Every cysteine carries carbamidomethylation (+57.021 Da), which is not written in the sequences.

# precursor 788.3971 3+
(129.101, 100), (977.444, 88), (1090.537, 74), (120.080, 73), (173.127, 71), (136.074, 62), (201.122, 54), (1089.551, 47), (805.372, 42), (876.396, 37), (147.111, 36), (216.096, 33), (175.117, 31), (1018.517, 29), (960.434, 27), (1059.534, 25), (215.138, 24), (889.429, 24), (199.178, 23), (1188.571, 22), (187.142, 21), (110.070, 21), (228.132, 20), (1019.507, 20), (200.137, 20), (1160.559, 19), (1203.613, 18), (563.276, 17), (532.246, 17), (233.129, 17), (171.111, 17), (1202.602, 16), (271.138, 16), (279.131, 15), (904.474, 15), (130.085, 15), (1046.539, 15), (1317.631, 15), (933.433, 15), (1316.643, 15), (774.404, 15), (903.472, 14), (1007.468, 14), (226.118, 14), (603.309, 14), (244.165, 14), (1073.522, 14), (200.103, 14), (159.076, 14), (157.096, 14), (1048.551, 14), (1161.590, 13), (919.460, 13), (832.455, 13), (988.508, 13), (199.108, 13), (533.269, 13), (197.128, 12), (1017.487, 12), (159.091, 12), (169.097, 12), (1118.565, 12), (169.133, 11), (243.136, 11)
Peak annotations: 175.117 -> y1 +R | 603.309 -> y5 | 805.372 -> y7 +SD | 876.396 -> y8 +A | 977.444 -> y9 +T | 1090.537 -> y10 +I | 1203.613 -> y11 +I | 201.122 -> b2 +TV | 933.433 -> b8 | 1046.539 -> b9 +L | 1160.559 -> b10 +N | 960.434 -> y9-NH3 | 1073.522 -> y10-NH3 | 173.127 -> a2 | 1018.517 -> a9
Match: TVLDKDCTLNIITASDEEGLR
Match probability: 0.99
Mods: only the fixed ones
Formula: C98H167N27O38S
Bond coverage: 10 of 20
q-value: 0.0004
Neutral mass: 2362.169 Da
Order not fixed by the main ion series: T1-V2, L3-T8, S15-D16, E17-L20

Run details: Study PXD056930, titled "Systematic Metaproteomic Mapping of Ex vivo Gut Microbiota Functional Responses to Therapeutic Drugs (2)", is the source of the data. Sample conditions: organism: human gut metagenome; material: feces (ex vivo cultured gut microbiota). Protease used: trypsin. MS2 spectra: HCD, acquired on Orbitrap Exploris 480.